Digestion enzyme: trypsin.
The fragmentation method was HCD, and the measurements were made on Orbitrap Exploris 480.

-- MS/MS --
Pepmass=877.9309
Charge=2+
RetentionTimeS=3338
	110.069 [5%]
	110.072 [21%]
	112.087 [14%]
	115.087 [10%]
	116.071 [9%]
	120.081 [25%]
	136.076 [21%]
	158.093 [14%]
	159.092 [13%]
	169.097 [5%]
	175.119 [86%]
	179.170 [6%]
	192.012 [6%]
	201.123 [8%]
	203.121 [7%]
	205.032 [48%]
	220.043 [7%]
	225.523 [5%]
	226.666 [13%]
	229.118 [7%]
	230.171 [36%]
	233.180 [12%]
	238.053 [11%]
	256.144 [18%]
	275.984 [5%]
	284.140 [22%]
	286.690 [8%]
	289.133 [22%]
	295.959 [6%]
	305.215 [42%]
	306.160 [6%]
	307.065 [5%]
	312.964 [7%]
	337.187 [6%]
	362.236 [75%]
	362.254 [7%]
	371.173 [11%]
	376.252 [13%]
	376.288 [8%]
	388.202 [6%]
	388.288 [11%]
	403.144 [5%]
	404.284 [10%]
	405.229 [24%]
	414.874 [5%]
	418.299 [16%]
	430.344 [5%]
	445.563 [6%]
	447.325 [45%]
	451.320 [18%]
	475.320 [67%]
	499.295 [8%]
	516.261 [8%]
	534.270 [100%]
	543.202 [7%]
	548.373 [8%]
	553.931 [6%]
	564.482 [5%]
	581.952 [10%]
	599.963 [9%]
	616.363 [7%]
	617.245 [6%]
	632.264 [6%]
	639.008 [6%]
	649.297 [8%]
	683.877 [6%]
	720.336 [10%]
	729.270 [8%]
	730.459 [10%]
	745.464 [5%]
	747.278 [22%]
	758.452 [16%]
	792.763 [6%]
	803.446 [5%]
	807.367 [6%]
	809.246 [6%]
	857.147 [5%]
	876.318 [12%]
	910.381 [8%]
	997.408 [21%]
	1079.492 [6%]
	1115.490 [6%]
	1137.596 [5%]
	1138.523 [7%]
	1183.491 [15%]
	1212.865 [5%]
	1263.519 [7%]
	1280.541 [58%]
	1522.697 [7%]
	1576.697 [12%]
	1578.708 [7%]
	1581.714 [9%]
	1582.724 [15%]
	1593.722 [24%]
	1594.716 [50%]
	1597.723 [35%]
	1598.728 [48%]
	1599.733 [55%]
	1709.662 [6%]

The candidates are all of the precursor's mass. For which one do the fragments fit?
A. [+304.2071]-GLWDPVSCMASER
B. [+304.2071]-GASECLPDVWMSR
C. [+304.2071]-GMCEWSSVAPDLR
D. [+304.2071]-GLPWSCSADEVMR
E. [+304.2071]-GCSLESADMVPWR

[+304.2071]-GLPWSCSADEVMR, listed as D.

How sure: 99%
Peak labels: 175.119 -> y1; 306.160 -> y2; 405.229 -> y3; 534.270 -> y4; 649.297 -> y5; 720.336 -> y6; 807.367 -> y7; 910.381 -> y8; 997.408 -> y9; 1183.491 -> y10; 1280.541 -> y11; 362.236 -> b1; 475.320 -> b2; 758.452 -> b4; 158.093 -> y1-17; 289.133 -> y2-17; 388.202 -> y3-17; 516.261 -> y4-18; 1263.519 -> y11-17; 447.325 -> a2; 730.459 -> a4; 371.173 -> int PWS; 403.144 -> int SADE; 112.087 -> imm(R-17); 159.092 -> imm(W); 305.215 -> tag ion